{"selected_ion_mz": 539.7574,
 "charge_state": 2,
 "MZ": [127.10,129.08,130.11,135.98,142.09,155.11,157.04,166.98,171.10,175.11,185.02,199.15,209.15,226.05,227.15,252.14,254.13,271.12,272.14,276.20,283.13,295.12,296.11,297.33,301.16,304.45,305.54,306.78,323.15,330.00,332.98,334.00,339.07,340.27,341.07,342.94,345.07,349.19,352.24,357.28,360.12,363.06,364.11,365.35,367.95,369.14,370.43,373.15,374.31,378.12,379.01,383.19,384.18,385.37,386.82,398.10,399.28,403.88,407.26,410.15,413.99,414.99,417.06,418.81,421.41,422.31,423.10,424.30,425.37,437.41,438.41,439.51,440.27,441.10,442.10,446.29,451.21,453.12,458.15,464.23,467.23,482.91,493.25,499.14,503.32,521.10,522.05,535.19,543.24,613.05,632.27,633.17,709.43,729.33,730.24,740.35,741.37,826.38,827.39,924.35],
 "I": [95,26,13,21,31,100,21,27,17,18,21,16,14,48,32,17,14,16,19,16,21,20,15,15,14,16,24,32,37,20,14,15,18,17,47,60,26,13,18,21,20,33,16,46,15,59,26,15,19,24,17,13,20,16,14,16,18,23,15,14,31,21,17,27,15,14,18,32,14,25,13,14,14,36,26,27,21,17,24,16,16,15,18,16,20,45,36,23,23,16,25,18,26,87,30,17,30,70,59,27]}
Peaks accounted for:
* 127.10 = a(2)
* 155.11 = b(2)
* 157.04 = y(1)-H2O
* 175.11 = y(1)
* 252.14 = b(3)
* 254.13 = y(2)-H2O
* 272.14 = y(2)
* 349.19 = b(4)
* 365.35 = y(7)-H3PO4++ or y(6)++
* 369.14 = y(3)
* 535.19 = y(5)-H3PO4
* 543.24 = b(6)
* 632.27 = y(6)-H3PO4
* 633.17 = y(5)
* 729.33 = y(7)-H3PO4
* 730.24 = y(6)
* 826.38 = y(8)-H3PO4
* 924.35 = y(8)
Interpretation: GPPPPPS[Phospho]PPR (confidence 99%)
Modifications: phosphorylation on S7
Molecular formula: C46H72N13O15P
Calculated monoisotopic mass: 1077.5008 Da
Mass error: -0.6 ppm
Intensity explained: 28%
Protein: Zinc finger CCHC domain-containing protein 2 (Zcchc2, Q69ZB8)
Location: 53-62
Organism: Mus musculus
Order not shown by the fragments: G1-P2

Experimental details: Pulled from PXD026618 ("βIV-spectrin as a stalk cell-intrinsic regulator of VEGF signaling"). Derived from Mus musculus. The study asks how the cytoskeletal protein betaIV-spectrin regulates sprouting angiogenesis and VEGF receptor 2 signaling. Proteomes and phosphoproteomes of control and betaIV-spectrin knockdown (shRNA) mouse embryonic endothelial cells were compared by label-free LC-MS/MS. Instrument for these spectra: Orbitrap Fusion Lumos. Low-resolution MS/MS; allow 0.5 m/z on fragment masses.